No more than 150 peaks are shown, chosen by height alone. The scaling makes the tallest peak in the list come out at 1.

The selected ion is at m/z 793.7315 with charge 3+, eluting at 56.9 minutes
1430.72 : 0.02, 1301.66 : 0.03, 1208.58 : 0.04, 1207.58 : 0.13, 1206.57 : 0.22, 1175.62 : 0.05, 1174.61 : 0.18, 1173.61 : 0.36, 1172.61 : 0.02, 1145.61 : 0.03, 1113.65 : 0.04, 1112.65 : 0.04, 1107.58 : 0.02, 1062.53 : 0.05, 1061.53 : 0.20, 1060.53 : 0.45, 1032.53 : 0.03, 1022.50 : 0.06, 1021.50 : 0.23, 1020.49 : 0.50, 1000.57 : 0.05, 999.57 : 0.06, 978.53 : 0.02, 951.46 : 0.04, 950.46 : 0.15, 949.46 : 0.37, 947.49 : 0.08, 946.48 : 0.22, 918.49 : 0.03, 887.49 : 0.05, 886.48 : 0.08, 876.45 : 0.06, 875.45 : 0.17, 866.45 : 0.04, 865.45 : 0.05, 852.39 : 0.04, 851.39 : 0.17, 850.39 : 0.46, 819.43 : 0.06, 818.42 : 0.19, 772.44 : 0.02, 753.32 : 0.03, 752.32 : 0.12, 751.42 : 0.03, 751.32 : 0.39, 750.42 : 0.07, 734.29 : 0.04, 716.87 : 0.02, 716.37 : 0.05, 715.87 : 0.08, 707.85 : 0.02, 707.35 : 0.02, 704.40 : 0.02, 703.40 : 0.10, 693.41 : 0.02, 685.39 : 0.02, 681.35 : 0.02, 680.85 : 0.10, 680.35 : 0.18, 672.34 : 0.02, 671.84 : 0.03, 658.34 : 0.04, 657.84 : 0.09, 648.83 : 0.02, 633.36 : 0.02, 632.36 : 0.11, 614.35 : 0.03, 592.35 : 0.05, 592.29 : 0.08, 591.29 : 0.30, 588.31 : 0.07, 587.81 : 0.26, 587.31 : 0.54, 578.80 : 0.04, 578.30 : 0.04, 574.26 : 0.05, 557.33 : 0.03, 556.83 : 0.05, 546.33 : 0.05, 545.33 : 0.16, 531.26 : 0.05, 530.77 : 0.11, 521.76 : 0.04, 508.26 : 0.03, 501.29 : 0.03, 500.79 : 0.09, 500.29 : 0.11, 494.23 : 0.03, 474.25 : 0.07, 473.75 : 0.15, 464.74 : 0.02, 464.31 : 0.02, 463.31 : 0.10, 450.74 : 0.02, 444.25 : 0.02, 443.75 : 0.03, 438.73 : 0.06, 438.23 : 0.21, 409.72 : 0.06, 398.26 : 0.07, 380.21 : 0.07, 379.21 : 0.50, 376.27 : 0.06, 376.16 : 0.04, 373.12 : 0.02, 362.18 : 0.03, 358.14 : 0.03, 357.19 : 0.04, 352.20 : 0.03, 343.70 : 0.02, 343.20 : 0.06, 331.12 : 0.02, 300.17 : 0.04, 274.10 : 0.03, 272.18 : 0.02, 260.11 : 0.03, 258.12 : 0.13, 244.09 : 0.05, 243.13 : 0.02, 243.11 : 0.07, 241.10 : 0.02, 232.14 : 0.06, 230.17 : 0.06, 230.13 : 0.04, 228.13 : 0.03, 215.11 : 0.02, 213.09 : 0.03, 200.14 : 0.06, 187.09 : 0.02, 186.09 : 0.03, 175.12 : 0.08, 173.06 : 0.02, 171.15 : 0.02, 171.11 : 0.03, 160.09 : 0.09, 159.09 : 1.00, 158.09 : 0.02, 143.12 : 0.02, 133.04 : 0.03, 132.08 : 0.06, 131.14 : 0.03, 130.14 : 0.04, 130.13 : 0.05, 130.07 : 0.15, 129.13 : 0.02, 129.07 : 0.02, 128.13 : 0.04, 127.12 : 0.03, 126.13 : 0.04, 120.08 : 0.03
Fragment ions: y1 +R 175.12 | y2 +G 232.14 | y3 +F 379.21 | y4 +D 494.23 | y5 +P 591.29 | y6 +C(cam) 751.32 | y6++ 376.16 | y7 +V 850.39 | y8 +V 949.46 | y9 +A 1020.49 | y10 +W 1206.57 | b2 +(tmt)-PA 398.26 | b3 +F 545.33 | b4 +S 632.36 | b5 +A 703.40 | b6 +D 818.42 | b7 +G 875.45 | b8 +A 946.48 | b9 +N 1060.53 | b10 +L 1173.61 | b12 +WA 1430.72 | y1-NH3 158.09 | y2-NH3 215.11 | y3-NH3 362.18 | y5-NH3 574.26 | y6-NH3 734.29 | b4-H2O 614.35 | b5-H2O 685.39 | a8 918.49 | a9 1032.53 | a10 1145.61 | int GA 129.07 | int AV-CO 143.12 | int AV 171.11 | int DG 173.06 | int AN 186.09 | int NL-CO 200.14 | int PD 213.09 | int NL 228.13 | int WA-CO 230.13 | int GAN 243.11 | int ADG 244.09 | int WA 258.12 | int VC(cam) 260.11 | int LW-CO 272.18 | int SAD 274.10 | int LW 300.17 | int SADG 331.12 | int WAV 357.19 | int DGAN 358.14 | int C(cam)PD 373.12 | immonium F 120.08 | immonium C(cam) 133.04 | immonium W 159.09 | whole tag 230.17 | reporter ion 126.13 | reporter ion 127.12 | reporter ion 128.13 | reporter ion 129.13 | reporter ion 130.13 | reporter ion 130.14 | reporter ion 131.14 | immonium W isotope 160.09 | y3 isotope 380.21 | b3 isotope 546.33 | y5 isotope 592.29 | b4 isotope 633.36 | b5 isotope 704.40 | y6 isotope 752.32 | y6 2nd isotope 753.32 | b6 isotope 819.43 | y7 isotope 851.39 | y7 2nd isotope 852.39 | b7 isotope 876.45 | b8 isotope 947.49 | y8 isotope 950.46 | y8 2nd isotope 951.46 | y9 isotope 1021.50 | y9 2nd isotope 1022.50 | b9 isotope 1061.53 | b9 2nd isotope 1062.53 | b10 isotope 1174.61 | b10 2nd isotope 1175.62 | y10 isotope 1207.58 | y10 2nd isotope 1208.58
Peptide: (tmt)-PAFSADGANLWAVVC(cam)PDFGR [99%]
Modified residues: a TMT 6/10/11-plex tag on the N-terminus and carbamidomethylation on C15
Chemical formula: C105[13C]4H160N27[15N]O30S
Precursor mass error: +1.9 ppm
Intensity explained: 70%
Cleavages seen: 18 of 19
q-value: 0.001
Precursor neutral mass: 2378.173 Da
Order taken from the database: P1-A2

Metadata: Taxonomy: Oceanidesulfovibrio marinus. The sample: run type: fraction series; strain: CS1; material: cells. Protease used: trypsin. Mass spectrometer Q Exactive Plus, fragmentation HCD.